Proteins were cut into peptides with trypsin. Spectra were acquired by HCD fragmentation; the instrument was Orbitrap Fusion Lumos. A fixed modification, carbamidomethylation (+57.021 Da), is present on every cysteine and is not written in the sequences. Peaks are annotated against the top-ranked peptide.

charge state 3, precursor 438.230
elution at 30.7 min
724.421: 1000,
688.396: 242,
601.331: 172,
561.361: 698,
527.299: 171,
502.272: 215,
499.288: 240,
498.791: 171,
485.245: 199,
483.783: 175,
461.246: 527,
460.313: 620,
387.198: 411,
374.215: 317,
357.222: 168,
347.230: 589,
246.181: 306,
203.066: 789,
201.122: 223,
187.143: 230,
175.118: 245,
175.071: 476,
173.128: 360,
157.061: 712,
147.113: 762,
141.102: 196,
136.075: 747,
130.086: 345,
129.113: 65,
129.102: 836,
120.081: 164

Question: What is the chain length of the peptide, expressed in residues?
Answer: 11 amino acid residues.

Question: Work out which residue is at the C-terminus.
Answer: Lysine, K.

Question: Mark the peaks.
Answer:
* 147.113 = y1
* 246.181 = y2
* 347.230 = y3
* 460.313 = y4
* 561.361 = y5
* 724.421 = y6
* 483.783 = y7^2
* 203.066 = b2
* 129.102 = y1-H2O
* 130.086 = y1-NH3
* 175.071 = a2
* 173.128 = internal TV-CO
* 201.122 = internal TV
* 387.198 = internal SGK(+114.04)
* 136.075 = Imm-Y

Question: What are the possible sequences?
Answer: SDSGK(+114.04)YTLTVK
Match probability: 0.99
Other possibilities: none in contention

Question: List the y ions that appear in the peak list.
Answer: y1, y2, y3, y4, y5, y6 and y7.